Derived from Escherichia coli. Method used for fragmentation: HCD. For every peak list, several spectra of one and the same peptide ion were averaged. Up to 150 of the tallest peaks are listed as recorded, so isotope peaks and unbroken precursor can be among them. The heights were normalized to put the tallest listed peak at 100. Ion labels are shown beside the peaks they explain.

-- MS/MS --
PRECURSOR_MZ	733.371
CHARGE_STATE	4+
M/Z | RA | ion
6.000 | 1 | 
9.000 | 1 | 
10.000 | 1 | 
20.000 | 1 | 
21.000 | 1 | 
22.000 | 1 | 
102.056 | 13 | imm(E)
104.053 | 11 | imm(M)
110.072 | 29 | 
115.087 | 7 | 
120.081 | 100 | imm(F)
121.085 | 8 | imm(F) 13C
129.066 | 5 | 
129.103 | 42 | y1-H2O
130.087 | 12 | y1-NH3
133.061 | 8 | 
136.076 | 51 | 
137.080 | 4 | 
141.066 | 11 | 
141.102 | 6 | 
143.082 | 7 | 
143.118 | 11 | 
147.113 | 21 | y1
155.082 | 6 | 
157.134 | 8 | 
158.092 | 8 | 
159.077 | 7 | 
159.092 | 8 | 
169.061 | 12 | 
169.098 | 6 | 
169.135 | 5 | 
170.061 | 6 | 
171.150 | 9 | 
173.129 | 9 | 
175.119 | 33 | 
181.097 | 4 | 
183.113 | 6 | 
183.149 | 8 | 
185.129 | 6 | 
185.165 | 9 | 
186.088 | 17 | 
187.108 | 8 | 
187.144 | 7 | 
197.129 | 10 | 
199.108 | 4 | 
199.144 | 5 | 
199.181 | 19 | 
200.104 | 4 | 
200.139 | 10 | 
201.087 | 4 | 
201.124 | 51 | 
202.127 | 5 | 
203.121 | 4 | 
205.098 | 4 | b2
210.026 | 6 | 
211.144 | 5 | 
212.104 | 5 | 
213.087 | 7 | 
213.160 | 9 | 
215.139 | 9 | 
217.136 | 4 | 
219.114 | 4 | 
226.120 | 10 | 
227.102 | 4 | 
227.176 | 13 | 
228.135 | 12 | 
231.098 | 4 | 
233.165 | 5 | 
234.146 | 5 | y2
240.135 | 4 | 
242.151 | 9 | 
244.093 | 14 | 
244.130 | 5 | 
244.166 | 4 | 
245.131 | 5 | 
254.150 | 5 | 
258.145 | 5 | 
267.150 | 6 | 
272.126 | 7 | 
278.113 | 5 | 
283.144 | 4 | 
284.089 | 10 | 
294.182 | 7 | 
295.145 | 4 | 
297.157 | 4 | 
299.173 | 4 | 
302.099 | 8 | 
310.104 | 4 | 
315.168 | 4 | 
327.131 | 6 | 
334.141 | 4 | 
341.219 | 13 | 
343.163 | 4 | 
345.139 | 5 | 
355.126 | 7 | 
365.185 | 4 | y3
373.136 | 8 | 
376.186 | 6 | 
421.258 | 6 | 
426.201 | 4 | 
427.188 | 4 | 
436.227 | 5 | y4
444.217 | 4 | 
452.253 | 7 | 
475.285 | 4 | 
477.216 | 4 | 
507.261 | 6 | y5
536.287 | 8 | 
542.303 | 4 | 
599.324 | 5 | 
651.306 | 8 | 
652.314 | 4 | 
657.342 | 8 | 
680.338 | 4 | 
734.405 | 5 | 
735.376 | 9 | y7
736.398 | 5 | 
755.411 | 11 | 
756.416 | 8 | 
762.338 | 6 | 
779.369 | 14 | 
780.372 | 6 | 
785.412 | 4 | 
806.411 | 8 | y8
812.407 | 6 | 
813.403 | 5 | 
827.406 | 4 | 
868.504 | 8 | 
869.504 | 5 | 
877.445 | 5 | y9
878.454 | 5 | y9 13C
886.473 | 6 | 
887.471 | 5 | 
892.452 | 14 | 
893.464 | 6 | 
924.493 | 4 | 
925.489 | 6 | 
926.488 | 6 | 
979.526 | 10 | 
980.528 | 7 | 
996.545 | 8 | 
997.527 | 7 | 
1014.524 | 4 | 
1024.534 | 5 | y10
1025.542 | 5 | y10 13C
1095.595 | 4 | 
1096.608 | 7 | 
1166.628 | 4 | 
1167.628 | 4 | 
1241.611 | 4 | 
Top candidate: GFIRFEVGEGIEKVETDFAAEVAAMSK
Reliability: fairly high, 90%
PTMs: none
Elemental formula: C131H204N32O42S
Calculated mass: 2929.4532 Da
Share of listed intensity explained: 22%
Bond coverage: 10 of 26
Protein match: Elongation factor Ts (tsf, P0A6P1)
Order not fixed by the main ion series: G1-F2, I3-D17, E21-V22